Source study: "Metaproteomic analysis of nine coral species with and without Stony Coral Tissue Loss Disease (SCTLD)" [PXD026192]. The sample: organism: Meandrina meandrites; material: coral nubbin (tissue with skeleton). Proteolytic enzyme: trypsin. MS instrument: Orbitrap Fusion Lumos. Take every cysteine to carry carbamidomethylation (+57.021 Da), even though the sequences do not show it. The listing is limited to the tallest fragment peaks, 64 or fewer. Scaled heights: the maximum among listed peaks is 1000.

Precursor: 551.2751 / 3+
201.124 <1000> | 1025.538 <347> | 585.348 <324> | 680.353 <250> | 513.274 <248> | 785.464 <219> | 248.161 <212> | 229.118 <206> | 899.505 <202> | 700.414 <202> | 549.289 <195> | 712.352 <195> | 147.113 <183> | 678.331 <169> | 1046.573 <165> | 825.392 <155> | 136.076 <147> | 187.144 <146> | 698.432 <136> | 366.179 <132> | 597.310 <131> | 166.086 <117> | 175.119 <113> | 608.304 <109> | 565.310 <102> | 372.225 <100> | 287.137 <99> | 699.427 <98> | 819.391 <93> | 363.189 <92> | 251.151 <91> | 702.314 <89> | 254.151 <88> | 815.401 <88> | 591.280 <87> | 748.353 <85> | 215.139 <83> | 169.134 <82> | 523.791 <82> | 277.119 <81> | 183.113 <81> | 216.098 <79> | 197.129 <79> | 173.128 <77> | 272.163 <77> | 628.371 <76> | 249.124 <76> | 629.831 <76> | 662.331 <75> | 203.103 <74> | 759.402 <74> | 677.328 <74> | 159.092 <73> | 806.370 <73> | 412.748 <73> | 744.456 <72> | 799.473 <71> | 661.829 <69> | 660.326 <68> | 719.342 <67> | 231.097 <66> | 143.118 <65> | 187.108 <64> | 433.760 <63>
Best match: DLTEM(ox)FNSLGRPQK
Probability: 0.99
PTMs: oxidation on M5
Molecular formula: C70H114N20O24S
Calculated monoisotopic mass: 1650.8036 Da
Share of listed intensity explained: 41%
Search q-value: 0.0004
Neutral mass: 1650.803 Da
Interpreted peaks: 201.12 [a2], 585.35 [y5], 680.35 [y12-CH4SO²⁺], 785.46 [y7], 229.12 [b2], 899.51 [y8], 712.35 [y12²⁺], 147.11 [y1], 1046.57 [y9], 698.43 [y6], 597.31 [y10²⁺], 565.31 [y10-CH4SO²⁺], 372.23 [y3], 523.79 [y9²⁺], 629.83 [y11-CH4SO²⁺], 662.33 [y11²⁺ M+1], 661.83 [y11²⁺]